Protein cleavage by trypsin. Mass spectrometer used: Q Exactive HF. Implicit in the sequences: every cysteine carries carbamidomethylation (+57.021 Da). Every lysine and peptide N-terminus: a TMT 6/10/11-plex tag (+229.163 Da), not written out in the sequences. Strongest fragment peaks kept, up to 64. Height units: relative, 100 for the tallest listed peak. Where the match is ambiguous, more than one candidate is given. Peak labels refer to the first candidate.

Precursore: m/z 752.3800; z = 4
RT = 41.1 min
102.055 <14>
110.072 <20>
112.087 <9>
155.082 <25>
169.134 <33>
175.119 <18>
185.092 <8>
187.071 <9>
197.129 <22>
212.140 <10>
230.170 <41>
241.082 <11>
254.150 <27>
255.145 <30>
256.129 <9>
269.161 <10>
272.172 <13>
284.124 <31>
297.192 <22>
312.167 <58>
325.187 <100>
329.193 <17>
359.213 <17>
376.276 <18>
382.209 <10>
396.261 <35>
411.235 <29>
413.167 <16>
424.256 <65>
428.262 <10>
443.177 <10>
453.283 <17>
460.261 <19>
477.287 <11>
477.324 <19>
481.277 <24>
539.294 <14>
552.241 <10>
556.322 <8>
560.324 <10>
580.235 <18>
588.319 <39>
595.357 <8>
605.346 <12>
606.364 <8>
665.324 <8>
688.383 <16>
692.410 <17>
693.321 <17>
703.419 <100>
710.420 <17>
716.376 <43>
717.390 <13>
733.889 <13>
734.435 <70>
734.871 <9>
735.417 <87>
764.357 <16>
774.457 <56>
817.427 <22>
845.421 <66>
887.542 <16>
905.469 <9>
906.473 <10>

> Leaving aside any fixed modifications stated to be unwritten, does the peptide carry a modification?
No, nothing to report.

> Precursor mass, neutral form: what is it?
(m/z − 1.00728) × 4 = 3005.491 Da.

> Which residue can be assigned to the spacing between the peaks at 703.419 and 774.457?
They sit 71.038 apart, and that matches alanine (A) (residue mass 71.037).

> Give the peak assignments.
376.276: y1 +K, 477.324: y2 +T, 606.364: y3 +E, 703.419: y4 +P, 774.457: y5 +A, 887.542: y6 +L, 733.889: y11^2, 359.213: b1 +E, 460.261: b2 +T, 588.319: b3 +Q, 716.376: b4 +Q, 845.421: b5 +E, 560.324: a3, 688.383: a4, 817.427: a5, 284.124: int EPG, 413.167: int EPGE, 443.177: int EESP, 580.235: int PSEEH, 693.321: int PSEEHL, 102.055: immonium E, 110.072: immonium H, 230.170: tag ion

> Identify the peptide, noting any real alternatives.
{"ETQQEPGEESPVPSEEHLAPETK": "99%"}

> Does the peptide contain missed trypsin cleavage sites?
No missed cleavages.

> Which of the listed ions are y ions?
y1, y2, y3, y4, y5, y6 and y11.

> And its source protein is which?
Transforming acidic coiled-coil-containing protein 2 (Tacc2, Q9JJG0), residues 345 to 367.

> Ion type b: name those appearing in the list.
b1, b2, b3, b4 and b5.